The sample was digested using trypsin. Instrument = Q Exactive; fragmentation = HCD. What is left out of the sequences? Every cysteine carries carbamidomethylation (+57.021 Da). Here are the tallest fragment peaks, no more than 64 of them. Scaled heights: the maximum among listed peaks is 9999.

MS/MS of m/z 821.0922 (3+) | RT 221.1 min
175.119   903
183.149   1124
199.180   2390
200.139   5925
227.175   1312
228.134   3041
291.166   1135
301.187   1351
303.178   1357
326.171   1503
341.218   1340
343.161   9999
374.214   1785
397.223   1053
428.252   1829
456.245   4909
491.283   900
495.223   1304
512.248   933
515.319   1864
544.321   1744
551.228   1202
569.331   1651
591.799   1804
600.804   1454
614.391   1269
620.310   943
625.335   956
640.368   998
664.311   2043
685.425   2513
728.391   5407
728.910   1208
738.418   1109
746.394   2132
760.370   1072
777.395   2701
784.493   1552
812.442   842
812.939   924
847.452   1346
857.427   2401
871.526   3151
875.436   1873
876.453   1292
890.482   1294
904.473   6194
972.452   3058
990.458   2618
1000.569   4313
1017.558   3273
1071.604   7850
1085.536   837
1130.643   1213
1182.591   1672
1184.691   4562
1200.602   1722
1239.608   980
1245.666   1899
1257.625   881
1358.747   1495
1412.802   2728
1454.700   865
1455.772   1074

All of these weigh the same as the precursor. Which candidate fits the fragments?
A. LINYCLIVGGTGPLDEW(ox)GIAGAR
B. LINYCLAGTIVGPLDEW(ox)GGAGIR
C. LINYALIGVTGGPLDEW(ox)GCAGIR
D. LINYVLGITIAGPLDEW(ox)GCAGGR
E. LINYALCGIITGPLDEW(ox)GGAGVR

Choice A, LINYCLIVGGTGPLDEW(ox)GIAGAR. b and y ions that find a matching peak: 15 for A, 7 for B, 3 for C, 3 for D and 3 for E.

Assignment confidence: 90%
Fragment matches: 175.119 [y1], 199.180 [a2], 227.175 [b2], 303.178 [y3], 326.171 [PLD internal], 341.218 [b3], 374.214 [y4], 544.321 [y6], 551.228 [INYC internal], 591.799 [y11-H2O(2+)], 600.804 [y11(2+)], 620.310 [y12-H2O(2+)], 664.311 [b5], 746.394 [y7], 760.370 [b6-NH3], 777.395 [b6], 857.427 [y8-H2O], 875.436 [y8], 890.482 [b7], 972.452 [y9-H2O], 990.458 [y9], 1085.536 [y10-H2O], 1182.591 [y11-H2O], 1200.602 [y11], 1239.608 [y12-H2O], 1257.625 [y12], 1454.700 [y15-H2O]